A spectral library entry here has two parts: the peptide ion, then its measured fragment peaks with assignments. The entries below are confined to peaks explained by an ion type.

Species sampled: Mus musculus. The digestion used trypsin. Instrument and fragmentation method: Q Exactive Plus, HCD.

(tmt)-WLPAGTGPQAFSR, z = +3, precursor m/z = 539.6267
BEGIN PEAKS
101.0710;65 immonium Q
120.0805;143 immonium F
141.1017;59 PA-CO internal
155.0807;88 GP internal
158.0916;95 y_1-NH3
169.0964;48 PA internal
175.1182;194 y_1
198.1219;45 PQ-CO internal
226.1175;244 PQ internal
230.1691;373 intact tag
245.1230;105 y_2-NH3
262.1494;71 y_2
297.1541;79 PQA internal
344.6724;67 y_6-NH3++
353.1859;111 y_6++
388.2528;121 a_1
409.2173;175 y_3
416.2476;568 b_1
480.2542;366 y_4
501.3353;111 a_2
529.3314;1000 b_2
591.2848;141 y_5-NH3
608.3121;244 y_5
697.4199;128 b_4
705.3645;269 y_6
754.4412;108 b_5
762.3851;139 y_7
920.4520;59 y_9
END PEAKS
Conf.: near certain

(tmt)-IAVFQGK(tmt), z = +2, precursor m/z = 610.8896
BEGIN PEAKS
101.0711;26 immonium Q
120.0805;93 immonium F
230.1693;1000 intact tag
315.2580;231 a_1
343.2529;325 b_1
376.2740;137 y_1
386.2948;30 a_2
414.2897;294 b_2
433.2954;159 y_2
485.3625;45 a_3
513.3580;174 b_3
544.3256;34 y_3-NH3
561.3545;94 y_3
632.4326;18 a_4
660.4257;68 b_4
708.4211;151 y_4
788.4830;42 b_5
807.4876;63 y_5
878.5254;131 y_6
END PEAKS
Conf.: near certain